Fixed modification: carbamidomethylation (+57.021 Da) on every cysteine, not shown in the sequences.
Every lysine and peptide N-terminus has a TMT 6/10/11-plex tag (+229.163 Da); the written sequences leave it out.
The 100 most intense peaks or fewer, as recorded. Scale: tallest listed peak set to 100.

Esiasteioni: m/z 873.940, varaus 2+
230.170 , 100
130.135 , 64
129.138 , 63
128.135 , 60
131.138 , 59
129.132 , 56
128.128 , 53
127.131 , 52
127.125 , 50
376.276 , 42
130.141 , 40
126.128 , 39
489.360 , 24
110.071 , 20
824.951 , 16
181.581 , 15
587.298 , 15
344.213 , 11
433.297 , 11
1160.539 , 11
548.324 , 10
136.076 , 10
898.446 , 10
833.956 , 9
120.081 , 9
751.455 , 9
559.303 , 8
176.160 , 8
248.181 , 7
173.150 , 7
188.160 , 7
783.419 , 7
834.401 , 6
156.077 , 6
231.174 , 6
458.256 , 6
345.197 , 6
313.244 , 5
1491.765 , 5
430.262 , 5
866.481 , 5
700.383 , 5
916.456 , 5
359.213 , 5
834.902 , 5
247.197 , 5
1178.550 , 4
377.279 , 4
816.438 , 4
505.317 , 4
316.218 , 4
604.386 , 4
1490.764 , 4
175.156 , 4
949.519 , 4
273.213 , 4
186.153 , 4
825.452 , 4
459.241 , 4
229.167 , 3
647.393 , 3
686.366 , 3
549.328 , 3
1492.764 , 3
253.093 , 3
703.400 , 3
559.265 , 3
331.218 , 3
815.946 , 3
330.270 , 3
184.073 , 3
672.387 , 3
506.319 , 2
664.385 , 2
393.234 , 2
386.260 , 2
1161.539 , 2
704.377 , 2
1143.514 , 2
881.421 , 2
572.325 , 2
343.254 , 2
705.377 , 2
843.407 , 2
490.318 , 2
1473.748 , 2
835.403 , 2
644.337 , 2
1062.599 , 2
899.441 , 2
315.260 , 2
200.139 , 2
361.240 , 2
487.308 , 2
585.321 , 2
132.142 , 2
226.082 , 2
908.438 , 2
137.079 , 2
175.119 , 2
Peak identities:
y1+ +K: 376.276
y2+ +I: 489.360
y3+ +D: 604.386
y4+ +F: 751.455
y5+ +D: 866.481
b1+ +N: 344.213
b2+ +N: 458.256
b3+ +E: 587.298
b4+ +L: 700.383
y6-H3PO4+: 949.519
y7-H3PO4+: 1062.599
b5-H3PO4+: 783.419
b6-H3PO4+: 898.446
b8-H3PO4+: 1160.539
a1+: 316.218
a2+: 430.262
a3+: 559.303
a4+: 672.387
precursor-H3PO4++: 824.951
immonium F: 120.081
intact tag: 230.170
reporter ion: 126.128
reporter ion: 127.125
reporter ion: 127.131
reporter ion: 128.128
reporter ion: 128.135
reporter ion: 129.132
reporter ion: 129.138
reporter ion: 130.135
reporter ion: 130.141
reporter ion: 131.138
reporter ion isotope: 132.142
intact tag isotope: 231.174
y1+ isotope: 377.279
precursor-H3PO4++ isotope: 825.452
b6-H3PO4+ isotope: 899.441
b8-H3PO4+ isotope: 1161.539
Plausible peptides:
#1 NNELT[Phospho]DFDIK: 99%
Share of listed intensity explained: 76%; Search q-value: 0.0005; From protein: Zinc finger protein, putative (PF3D7_0912100, Q8I331); Residues: 52-61; Species: Plasmodium falciparum; Measured neutral mass: 1745.865 Da; Residues the ladder does not order: none

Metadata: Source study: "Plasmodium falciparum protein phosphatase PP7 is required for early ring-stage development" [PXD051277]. This one is from Plasmodium falciparum 3D7. Conditions of this sample: strain: 3D7 DiCre PP7-HA:loxP; material: schizonts (saponin-lysed parasite pellet); medium: RPMI 1640 with Albumax II in human erythrocytes; extract: SMOAC phosphopeptide enrichment, basic reversed-phase fractionation; tmt channels: vehicle (DMSO) vs rapamycin-induced PP7 disruption, 5 each; fraction: fraction 4. Digestion: trypsin. Run on Orbitrap Eclipse, fragmented with HCD.